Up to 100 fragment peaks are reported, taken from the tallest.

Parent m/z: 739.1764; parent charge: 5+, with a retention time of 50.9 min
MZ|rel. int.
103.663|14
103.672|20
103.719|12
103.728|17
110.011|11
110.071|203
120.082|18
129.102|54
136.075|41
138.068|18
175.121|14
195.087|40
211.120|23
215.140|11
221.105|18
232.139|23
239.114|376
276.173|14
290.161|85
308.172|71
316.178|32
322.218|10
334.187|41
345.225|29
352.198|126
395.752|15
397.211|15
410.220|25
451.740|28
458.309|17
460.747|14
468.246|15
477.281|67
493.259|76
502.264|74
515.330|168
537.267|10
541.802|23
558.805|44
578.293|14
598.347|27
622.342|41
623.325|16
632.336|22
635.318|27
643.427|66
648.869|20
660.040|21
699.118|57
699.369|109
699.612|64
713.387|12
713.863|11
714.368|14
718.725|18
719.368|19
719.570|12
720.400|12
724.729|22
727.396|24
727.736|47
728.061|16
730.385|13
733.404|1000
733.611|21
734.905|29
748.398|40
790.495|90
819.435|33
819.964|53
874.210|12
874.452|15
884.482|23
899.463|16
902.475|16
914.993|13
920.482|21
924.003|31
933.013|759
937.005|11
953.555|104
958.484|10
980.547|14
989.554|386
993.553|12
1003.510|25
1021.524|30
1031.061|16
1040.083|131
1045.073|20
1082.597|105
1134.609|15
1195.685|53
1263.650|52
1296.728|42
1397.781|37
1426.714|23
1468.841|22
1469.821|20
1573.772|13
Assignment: TPEAVALHYIDNLDAKLEMFRGAYETSEALAPR (possible)
Assigned peaks:
110.071  immonium H
622.342  b17+++
136.075  immonium Y
819.435  b8
924.003  b17-H2O++
410.220  b8++
719.368  b13++
120.082  immonium F
175.121  y1
958.484  y25+++
Likely interfering peptide: HTLPEGLATTLEYFKGILGR, charge 3, m/z 739.40; its peaks: y2 232.139, b2 239.114, y3 345.225, b3 352.198, y4 458.309, y5 515.330, b5 578.293, b6 635.318, y6 643.427, b7 748.398, y7 790.495, b9 920.482, y8 953.555, y9 1082.597, y10 1195.685, y11 1296.728, y12 1397.781

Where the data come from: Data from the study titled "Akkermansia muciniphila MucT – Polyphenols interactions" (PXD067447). The sample was prepared from Akkermansia muciniphila ATCC BAA-835. The sample: strain: MucT (ATCC BAA-835); material: cells; medium: basal medium; treatment: vehicle control; time: 21 h. Proteins were subjected to digestion with trypsin. Fragmentation was carried out by HCD, with Orbitrap Exploris 480 as the instrument.